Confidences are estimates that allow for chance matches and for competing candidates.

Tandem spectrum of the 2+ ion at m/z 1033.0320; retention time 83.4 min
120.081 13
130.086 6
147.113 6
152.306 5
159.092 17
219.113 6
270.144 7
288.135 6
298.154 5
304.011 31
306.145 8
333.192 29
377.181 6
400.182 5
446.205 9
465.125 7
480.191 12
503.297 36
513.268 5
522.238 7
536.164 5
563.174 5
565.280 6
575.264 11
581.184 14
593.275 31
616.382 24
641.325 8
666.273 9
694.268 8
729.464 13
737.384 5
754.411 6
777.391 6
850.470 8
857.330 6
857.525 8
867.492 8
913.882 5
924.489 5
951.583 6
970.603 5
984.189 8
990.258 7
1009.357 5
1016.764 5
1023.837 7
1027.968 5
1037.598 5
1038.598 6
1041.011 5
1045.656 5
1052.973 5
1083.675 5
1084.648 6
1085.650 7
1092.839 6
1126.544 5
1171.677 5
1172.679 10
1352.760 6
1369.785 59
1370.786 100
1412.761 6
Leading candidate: LCSAFACPTSNLQIIGLWK
Assignment confidence: firm, 99%
Calculated monoisotopic mass: 2064.0536 Da
Bond coverage: 12 of 18
Measured neutral mass: 2064.049 Da
Stretches of unproven order: L1-F5, P8-T9, G16-L17
Peak labels: 1369.785 -> y12, 503.297 -> y4, 593.275 -> b6, 333.192 -> y2, 616.382 -> y5, 159.092 -> immonium W, 729.464 -> y6, 120.081 -> immonium F, 575.264 -> b6-H2O, 857.525 -> y7, 306.145 -> int(SAF), 641.325 -> int(PTSNLQ), 1085.650 -> y9 iso1, 522.238 -> b5, 377.181 -> int(SAFA), 130.086 -> y1-NH3, 565.280 -> a6, 288.135 -> int(SAF-H2O), 147.113 -> y1, 1352.760 -> y12-NH3, 1084.648 -> y9, 970.603 -> y8, 400.182 -> int(PTSN), 513.268 -> int(PTSNL), 1171.677 -> y10

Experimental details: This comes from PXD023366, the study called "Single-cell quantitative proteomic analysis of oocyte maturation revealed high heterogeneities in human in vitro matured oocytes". The sample derives from Homo sapiens. Sample conditions: material: oocyte (single cell); time: germinal vesicle stage; treatment: none (immature). Proteolytic enzyme: trypsin. Instrument: Q Exactive HF, HCD.